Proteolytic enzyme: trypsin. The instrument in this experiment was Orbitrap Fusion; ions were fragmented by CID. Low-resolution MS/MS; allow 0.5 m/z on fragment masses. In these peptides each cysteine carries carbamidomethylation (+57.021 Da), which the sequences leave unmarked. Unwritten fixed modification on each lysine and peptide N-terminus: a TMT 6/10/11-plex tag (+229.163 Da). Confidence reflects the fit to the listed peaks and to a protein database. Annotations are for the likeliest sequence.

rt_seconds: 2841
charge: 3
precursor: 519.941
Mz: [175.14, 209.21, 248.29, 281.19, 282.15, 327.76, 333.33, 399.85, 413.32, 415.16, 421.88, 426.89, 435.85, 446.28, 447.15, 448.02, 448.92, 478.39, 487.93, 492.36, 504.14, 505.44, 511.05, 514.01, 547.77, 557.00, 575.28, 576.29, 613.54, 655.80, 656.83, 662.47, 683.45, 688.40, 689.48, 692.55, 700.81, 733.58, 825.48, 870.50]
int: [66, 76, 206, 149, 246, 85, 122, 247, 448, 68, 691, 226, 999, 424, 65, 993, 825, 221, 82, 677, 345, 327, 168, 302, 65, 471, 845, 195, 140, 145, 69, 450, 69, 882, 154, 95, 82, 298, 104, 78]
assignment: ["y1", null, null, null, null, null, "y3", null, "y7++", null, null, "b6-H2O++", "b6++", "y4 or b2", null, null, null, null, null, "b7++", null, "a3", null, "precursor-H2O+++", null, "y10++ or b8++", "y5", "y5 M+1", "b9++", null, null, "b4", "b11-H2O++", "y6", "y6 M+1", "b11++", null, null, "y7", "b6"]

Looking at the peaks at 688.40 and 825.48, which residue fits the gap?
Gap: 137.08 | Match: histidine (H) | Residue mass: 137.06

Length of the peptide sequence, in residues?
It has 12 residues.

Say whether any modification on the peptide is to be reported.
None.

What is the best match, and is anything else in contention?
TDSEAHLELSAR, very strong

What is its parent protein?
40S ribosomal protein S9-2 (PAPYR_5108, A0ABQ8UIJ8), residues 147 to 158.

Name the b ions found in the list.
b4, b6, b7, b9 and b11.

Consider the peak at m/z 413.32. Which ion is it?
mz=413.32; ion=y7++; description=the last 7 residues (HLELSAR), charge 2+

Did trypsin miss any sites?
None were missed.